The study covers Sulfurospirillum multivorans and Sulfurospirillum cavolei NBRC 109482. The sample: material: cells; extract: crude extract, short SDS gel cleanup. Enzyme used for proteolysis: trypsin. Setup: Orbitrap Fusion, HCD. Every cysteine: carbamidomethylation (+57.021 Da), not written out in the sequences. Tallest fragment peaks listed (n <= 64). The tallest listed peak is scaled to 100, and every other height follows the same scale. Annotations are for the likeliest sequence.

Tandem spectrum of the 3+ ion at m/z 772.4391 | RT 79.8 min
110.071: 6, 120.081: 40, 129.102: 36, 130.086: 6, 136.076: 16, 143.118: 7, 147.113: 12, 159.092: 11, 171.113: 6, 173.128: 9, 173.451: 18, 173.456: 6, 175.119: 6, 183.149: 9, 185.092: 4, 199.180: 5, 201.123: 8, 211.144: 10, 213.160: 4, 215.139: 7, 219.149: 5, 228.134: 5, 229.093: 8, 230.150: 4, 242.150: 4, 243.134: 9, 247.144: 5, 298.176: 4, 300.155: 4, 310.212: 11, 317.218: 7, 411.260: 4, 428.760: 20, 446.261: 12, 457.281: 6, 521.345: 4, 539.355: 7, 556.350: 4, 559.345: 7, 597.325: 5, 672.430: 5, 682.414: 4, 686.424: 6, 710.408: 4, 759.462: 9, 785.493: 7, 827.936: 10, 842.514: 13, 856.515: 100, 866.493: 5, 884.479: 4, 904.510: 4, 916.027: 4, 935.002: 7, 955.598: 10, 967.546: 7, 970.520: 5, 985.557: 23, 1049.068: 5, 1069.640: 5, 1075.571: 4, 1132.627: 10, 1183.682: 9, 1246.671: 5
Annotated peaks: F immonium (120.081), y1-H2O (129.102), y1-NH3 (130.086), internal-GI-CO (143.118), y1 (147.113), internal-GI (171.113), internal-SL-CO (173.128), internal-PI-CO (183.149), internal-PS (185.092), internal-SL (201.123), internal-PI (211.144), internal-IV (213.160), internal-IE-CO (215.139), internal-VF-CO (219.149), internal-IN (228.134), internal-NN (229.093), b2 (230.150), internal-IE (243.134), internal-VF (247.144), internal-PSL (298.176), internal-IEG (300.155), internal-PIV (310.212), y3 (317.218), internal-TPIV (411.260), y8++ (428.760), y4 (446.261), internal-PIVF (457.281), b5-H2O (521.345), b5 (539.355), internal-PIVFV (556.350), y5 (559.345), internal-PSLIEG (597.325), y6 (672.430), b6 (686.424), y7 (759.462), b7 (785.493), b8 (842.514), y8 (856.515), b9 (955.598), y9-H2O (967.546), y9 (985.557), b10 (1069.640), y10 (1132.627), b11 (1183.682), y11 (1246.671)
Likeliest peptide: KTPIVFVGINNFEPSLIEGIK, near certain, 99%
Error: +0.8 ppm; Intensity explained: 80%; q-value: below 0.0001; From protein: histidine kinase (SMUL_0783, A0AA86AJX1); Protein positions: 112-132